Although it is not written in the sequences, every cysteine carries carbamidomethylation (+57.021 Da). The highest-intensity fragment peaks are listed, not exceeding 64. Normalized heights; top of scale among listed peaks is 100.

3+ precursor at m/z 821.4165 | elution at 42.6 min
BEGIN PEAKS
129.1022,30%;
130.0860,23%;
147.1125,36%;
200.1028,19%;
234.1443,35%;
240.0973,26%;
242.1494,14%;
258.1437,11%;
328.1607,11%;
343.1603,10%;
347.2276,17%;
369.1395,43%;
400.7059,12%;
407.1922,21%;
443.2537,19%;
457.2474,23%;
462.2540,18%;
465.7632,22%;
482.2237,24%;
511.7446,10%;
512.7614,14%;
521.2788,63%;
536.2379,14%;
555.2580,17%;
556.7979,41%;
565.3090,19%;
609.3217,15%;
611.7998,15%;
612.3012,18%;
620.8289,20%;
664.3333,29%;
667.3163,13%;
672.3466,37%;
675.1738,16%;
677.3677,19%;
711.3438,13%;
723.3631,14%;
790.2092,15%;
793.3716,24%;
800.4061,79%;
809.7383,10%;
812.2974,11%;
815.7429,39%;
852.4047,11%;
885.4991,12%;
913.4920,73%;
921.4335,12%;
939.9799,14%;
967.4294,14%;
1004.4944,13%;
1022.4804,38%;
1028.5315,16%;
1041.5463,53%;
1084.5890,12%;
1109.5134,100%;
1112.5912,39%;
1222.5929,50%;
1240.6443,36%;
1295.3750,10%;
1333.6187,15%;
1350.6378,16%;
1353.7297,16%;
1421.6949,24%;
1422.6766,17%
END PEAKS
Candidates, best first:
  MGIRVDQLQAQLSTQEKEMEK: confident
PTMs: none | Elemental formula: C102H176N30O36S2 | Theoretical neutral mass: 2461.2305 Da | Precursor mass error: -1.1 ppm | Intensity explained: 76% | From protein: Calcium-binding and coiled-coil domain-containing protein 2 (CALCOCO2, Q13137) | Position in protein: 226-246 | Neutral mass: 2461.228 Da
Matched peaks:
BEGIN PEAKS
129.1022,30% = y1-H2O;
130.0860,23% = y1-NH3;
147.1125,36% = y1;
200.1028,19% = int QA;
234.1443,35% = unassigned;
240.0973,26% = unassigned;
242.1494,14% = int QL;
258.1437,11% = y2-H2O;
328.1607,11% = b6-NH3++;
343.1603,10% = int VDQ;
347.2276,17% = unassigned;
369.1395,43% = unassigned;
400.7059,12% = b7++;
407.1922,21% = y3;
443.2537,19% = unassigned;
457.2474,23% = b8++;
462.2540,18% = unassigned;
465.7632,22% = unassigned;
482.2237,24% = unassigned;
511.7446,10% = y8++;
512.7614,14% = b9-NH3++;
521.2788,63% = b9++;
536.2379,14% = y4;
555.2580,17% = y9++;
556.7979,41% = b10++;
565.3090,19% = unassigned;
609.3217,15% = unassigned;
611.7998,15% = y10++;
612.3012,18% = y10++ isotope;
620.8289,20% = b11++;
664.3333,29% = y5;
667.3163,13% = y11-NH3++;
672.3466,37% = b6;
675.1738,16% = unassigned;
677.3677,19% = b12++;
711.3438,13% = y12++;
723.3631,14% = unassigned;
790.2092,15% = unassigned;
793.3716,24% = y6;
800.4061,79% = b7;
809.7383,10% = unassigned;
812.2974,11% = unassigned;
815.7429,39% = precursor-NH3+++;
852.4047,11% = unassigned;
885.4991,12% = a8;
913.4920,73% = b8;
921.4335,12% = y7;
939.9799,14% = unassigned;
967.4294,14% = unassigned;
1004.4944,13% = unassigned;
1022.4804,38% = y8;
1028.5315,16% = b18++;
1041.5463,53% = b9;
1084.5890,12% = a10;
1109.5134,100% = y9;
1112.5912,39% = b10;
1222.5929,50% = y10;
1240.6443,36% = b11;
1295.3750,10% = unassigned;
1333.6187,15% = y11-NH3;
1350.6378,16% = y11;
1353.7297,16% = b12;
1421.6949,24% = y12;
1422.6766,17% = unassigned
END PEAKS

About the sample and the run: The sample analysed here came from Homo sapiens. The sample was digested using trypsin. Ion dissociation was performed by HCD.